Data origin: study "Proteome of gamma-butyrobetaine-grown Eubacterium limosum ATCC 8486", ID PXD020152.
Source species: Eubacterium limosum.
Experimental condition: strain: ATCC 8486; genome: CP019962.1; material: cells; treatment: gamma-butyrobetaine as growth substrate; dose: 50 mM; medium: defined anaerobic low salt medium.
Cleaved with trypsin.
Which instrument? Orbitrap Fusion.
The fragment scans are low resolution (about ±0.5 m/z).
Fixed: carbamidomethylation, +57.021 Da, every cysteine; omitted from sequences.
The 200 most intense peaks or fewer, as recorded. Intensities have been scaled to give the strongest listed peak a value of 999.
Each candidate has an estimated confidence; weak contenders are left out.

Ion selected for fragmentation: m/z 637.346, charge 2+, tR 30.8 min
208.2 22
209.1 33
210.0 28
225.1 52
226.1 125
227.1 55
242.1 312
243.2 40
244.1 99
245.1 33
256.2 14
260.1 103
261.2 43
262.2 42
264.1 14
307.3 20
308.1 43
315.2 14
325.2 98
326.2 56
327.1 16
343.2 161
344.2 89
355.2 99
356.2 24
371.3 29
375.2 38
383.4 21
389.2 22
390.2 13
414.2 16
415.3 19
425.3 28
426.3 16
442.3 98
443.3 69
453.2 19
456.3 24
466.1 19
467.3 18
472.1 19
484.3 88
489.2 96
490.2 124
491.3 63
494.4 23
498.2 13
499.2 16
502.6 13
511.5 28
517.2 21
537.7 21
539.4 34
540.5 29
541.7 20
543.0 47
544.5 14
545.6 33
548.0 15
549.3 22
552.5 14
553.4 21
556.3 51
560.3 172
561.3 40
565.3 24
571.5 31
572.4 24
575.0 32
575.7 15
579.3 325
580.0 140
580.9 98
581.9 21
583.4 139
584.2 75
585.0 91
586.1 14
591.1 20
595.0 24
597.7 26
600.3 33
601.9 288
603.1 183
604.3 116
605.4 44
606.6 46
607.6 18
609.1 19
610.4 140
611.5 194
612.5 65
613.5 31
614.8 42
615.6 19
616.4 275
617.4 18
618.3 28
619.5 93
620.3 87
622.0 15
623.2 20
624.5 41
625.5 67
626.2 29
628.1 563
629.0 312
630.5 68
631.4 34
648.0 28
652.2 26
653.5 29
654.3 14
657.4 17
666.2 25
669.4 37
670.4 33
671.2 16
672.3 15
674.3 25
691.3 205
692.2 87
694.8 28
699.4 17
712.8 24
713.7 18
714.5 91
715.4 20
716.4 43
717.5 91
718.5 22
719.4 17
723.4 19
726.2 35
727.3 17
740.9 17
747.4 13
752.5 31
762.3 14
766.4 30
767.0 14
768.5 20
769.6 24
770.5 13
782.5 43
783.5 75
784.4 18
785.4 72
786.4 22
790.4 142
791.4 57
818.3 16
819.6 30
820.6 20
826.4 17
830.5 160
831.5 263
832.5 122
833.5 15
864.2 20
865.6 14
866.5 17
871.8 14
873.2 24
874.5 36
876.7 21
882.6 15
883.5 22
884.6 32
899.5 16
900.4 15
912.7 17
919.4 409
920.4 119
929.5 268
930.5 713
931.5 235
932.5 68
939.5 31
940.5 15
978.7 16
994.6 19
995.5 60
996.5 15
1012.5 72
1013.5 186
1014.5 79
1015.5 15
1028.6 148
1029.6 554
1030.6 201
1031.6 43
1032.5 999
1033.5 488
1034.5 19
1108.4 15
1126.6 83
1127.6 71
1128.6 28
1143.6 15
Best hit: IQIEVMANLDK
P(correct): 99%
Elemental formula: C55H96N14O18S; Calculated mass: 1272.6748 Da
Matched peaks: b2-NH3 (225.1), b2 (242.1), y2-H2O (244.1), b3 (355.2), b3 M+1 (356.2), y3 (375.2), a4 (456.3), b4 (484.3), y4 (489.2), y5 (560.3), y5 M+1 (561.3), b5-H2O (565.3), b5 (583.4), p-H2O++ (628.1), y6-NH3 (674.3), y6 (691.3), y6 M+1 (692.2), b6 (714.5), b6 M+1 (715.4), b7-NH3 (768.5), b7 (785.4), b7 M+1 (786.4), y7 (790.4), y7 M+1 (791.4), y8 (919.4), y8 M+1 (920.4), b9-NH3 (995.5), b9-NH3 M+1 (996.5), b9 (1012.5), y9 (1032.5), y9 M+1 (1033.5)